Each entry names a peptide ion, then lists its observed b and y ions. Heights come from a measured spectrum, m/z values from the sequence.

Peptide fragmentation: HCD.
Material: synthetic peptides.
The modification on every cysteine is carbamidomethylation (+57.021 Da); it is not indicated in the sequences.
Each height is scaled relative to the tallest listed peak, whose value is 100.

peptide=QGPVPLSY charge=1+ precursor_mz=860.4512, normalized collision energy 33
479.250  100 <y4>
269.113  19 <y2>
382.208  18 <b4>
283.140  16 <b3>
186.087  6 <b2>
592.345  5 <b6>
675.371  5 <y6>
679.377  4 <b7>
182.081  2 <y1>
578.318  2 <y5>

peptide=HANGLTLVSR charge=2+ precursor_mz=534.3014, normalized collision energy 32
859.500  100 <y8>
930.537  72 <y9>
209.103  68 <b2>
745.457  28 <y7>
175.119  19 <y1>
575.351  12 <y5>
688.435  6 <y6>
262.151  5 <y2>
474.303  5 <y4>
493.252  4 <b5>
323.146  3 <b3>
380.168  3 <b4>
707.383  3 <b7>
361.219  2 <y3>
594.299  2 <b6>
806.452  2 <b8>

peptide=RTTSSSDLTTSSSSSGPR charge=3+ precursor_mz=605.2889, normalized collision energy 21
764.353  100 <y8>
475.233  96 <b9²⁺>
677.321  88 <y7>
590.289  79 <y6>
865.401  79 <y9>
848.411  62 <b8>
735.327  54 <b7>
503.257  42 <y5>
949.458  42 <b9>
433.204  38 <y9²⁺>
329.193  33 <y3>
966.449  33 <y10>
483.728  29 <y10²⁺>
416.225  25 <y4>
424.709  25 <b8²⁺>
368.167  12 <b7²⁺>
569.273  12 <b11²⁺>
728.332  12 <y15²⁺>
382.680  8 <y8²⁺>
525.757  8 <b10²⁺>
656.305  8 <b13²⁺>
829.379  8 <y17²⁺>
1050.506  8 <b10>
272.172  4 <y2>
540.270  4 <y11²⁺>
612.789  4 <b12²⁺>

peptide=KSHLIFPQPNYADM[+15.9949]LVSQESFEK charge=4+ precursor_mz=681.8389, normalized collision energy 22
854.389  100 <y7>
829.903  64 <b14²⁺>
886.445  60 <b15²⁺>
553.605  32 <b14³⁺>
476.274  22 <b8²⁺>
953.457  20 <y8>
756.386  19 <b13²⁺>
427.698  13 <y7²⁺>
767.357  12 <y6>
935.980  12 <b16²⁺>
624.322  11 <b16³⁺>
639.298  11 <y5>
591.299  10 <b15³⁺>
510.256  8 <y4>
663.354  8 <b11²⁺>
579.361  6 <b5>
653.333  6 <b17³⁺>
726.430  6 <b6>
698.872  5 <b12²⁺>
951.541  5 <b8>
1066.542  5 <y9>
147.113  4 <y1>
504.593  4 <b13³⁺>
423.224  3 <y3>
607.292  3 <y10²⁺>
276.155  2 <y2>
363.719  2 <b6²⁺>
384.182  2 <y6²⁺>
533.774  2 <y9²⁺>
581.822  2 <b10²⁺>
739.033  2 <b19³⁺>
979.496  2 <b17²⁺>
412.245  1 <b7²⁺>
664.806  1 <y11²⁺>
1043.525  1 <b18²⁺>

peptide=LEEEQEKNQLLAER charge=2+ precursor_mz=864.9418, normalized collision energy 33
843.468  100 <y7>
971.563  75 <y8>
375.199  61 <y3>
1100.606  60 <y9>
243.134  58 <b2>
743.878  58 <y12²⁺>
175.119  55 <y1>
488.283  49 <y4>
1228.664  35 <y10>
601.367  33 <y5>
729.425  32 <y6>
808.400  32 <y13²⁺>
372.177  27 <b3>
679.357  27 <y11²⁺>
304.162  25 <y2>
501.219  19 <b4>
1486.750  16 <y12>
1357.707  15 <y11>
758.320  13 <b6>
614.836  11 <y10²⁺>
629.278  10 <b5>
1128.517  8 <b9>
1241.601  8 <b10>
1000.458  7 <b8>
486.285  6 <y8²⁺>
886.415  6 <b7>
1354.685  6 <b11>
550.807  4 <y9²⁺>
1554.765  3 <b13>
564.762  2 <b9²⁺>

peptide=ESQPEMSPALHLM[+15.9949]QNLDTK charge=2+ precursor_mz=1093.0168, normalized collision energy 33
920.950  100 <y16²⁺>
248.160  88 <y2>
1396.725  75 <y12>
1115.551  40 <y9>
865.408  36 <y7>
363.187  34 <y3>
476.271  20 <y4>
1483.757  20 <y13>
590.314  19 <y5>
978.492  19 <y8>
345.140  17 <b3>
698.866  17 <y12²⁺>
147.113  15 <y1>
571.236  14 <b5>
1028.495  14 <y18²⁺>
718.373  13 <y6>
742.382  13 <y13²⁺>

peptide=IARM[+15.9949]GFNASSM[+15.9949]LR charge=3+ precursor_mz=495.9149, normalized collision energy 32
609.302  100 <y5>
522.270  69 <y4>
680.340  41 <y6>
692.355  31 <b6>
686.827  26 <y12²⁺>
403.703  22 <b7²⁺>
794.383  22 <y7>
806.398  20 <b7>
175.119  15 <y1>
435.238  15 <y3>
288.203  13 <y2>
439.221  13 <b8²⁺>
185.128  10 <b2>
651.308  10 <y11²⁺>
877.435  7 <b8>
305.155  6 <y5²⁺>
341.230  6 <b3>
261.639  4 <y4²⁺>
488.265  4 <b4>
340.673  2 <y6²⁺>
346.681  1 <b6²⁺>
526.253  1 <b10²⁺>

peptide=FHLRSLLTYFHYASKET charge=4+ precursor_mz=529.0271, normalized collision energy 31
610.325  100 <y15³⁺>
285.135  94 <b2>
566.319  61 <b9²⁺>
120.066  58 <y1>
698.336  58 <y6>
484.787  48 <b8²⁺>
656.011  48 <y16³⁺>
535.272  45 <y5>
472.591  42 <b11³⁺>
377.722  32 <b6²⁺>
639.853  26 <b10²⁺>
434.264  23 <b7²⁺>
708.383  23 <b11²⁺>
1131.631  23 <b9>
418.201  19 <y7²⁺>
464.235  19 <y4>
622.333  16 <b15³⁺>
623.791  16 <y10²⁺>
754.436  16 <b6>
349.671  13 <y6²⁺>
665.348  13 <b16³⁺>
680.333  13 <y11²⁺>
968.568  13 <b8>
1278.699  13 <b10>
277.664  10 <b4²⁺>
321.180  10 <b5²⁺>
377.203  10 <y3>
398.219  10 <b3>
491.735  10 <y8²⁺>
526.945  10 <b12³⁺>
550.624  10 <b13³⁺>
572.630  10 <y14³⁺>
579.635  10 <b14³⁺>
835.394  10 <y7>
867.520  10 <b7>
868.949  10 <b14²⁺>
789.914  6 <b12²⁺>
825.433  6 <b13²⁺>
249.108  3 <y2>
641.352  3 <b5>
932.996  3 <b15²⁺>
982.463  3 <y8>

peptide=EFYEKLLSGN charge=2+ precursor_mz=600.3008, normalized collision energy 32
133.061  100 <y1>
277.118  64 <b2>
923.483  58 <y8>
190.082  39 <y2>
631.377  39 <y6>
760.420  33 <y7>
810.403  19 <b6>

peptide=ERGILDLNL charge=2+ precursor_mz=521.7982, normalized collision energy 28
684.367  100 <b6>
797.452  62 <b7>
911.495  40 <b8>
246.145  27 <y2>
569.341  24 <b5>
132.102  16 <y1>
456.257  15 <b4>
399.229  9 <b7²⁺>
342.687  7 <b6²⁺>
286.151  2 <b2>
359.229  2 <y3>

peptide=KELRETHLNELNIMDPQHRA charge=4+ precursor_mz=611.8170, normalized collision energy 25
739.392  100 <b12²⁺>
304.667  87 <y5²⁺>
608.326  87 <y5>
795.934  60 <b13²⁺>
918.967  40 <b15²⁺>
723.353  33 <y6>
493.263  20 <b12³⁺>
682.370  20 <b11²⁺>
362.180  13 <y6²⁺>
504.285  13 <b8²⁺>
596.965  13 <y15³⁺>
612.981  13 <b15³⁺>
625.828  13 <b10²⁺>
719.349  13 <y12²⁺>
854.394  13 <y7>
383.215  7 <y3>
427.701  7 <y7²⁺>
447.743  7 <b7²⁺>
511.274  7 <y4>
861.454  7 <b14²⁺>

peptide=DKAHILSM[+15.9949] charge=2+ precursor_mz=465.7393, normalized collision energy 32
166.053  100 <y1>
253.085  61 <y2>
565.309  28 <b5>
452.225  24 <b4>
678.393  15 <b6>
765.425  8 <b7>
366.169  6 <y3>
687.349  6 <y6>
383.216  4 <b7²⁺>
315.166  3 <b3>
479.253  3 <y4>
616.312  3 <y5>
244.129  2 <b2>
339.700  2 <b6²⁺>
408.226  1 <y7²⁺>

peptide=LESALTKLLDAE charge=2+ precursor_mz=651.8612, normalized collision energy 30
243.134  100 <b2>
1060.589  43 <y10>
330.166  27 <b3>
1084.625  16 <b10>
219.098  14 <y2>
973.556  7 <y9>
1189.631  6 <y11>
542.816  5 <b10²⁺>
743.430  3 <b7>
856.514  2 <b8>
514.287  1 <b5>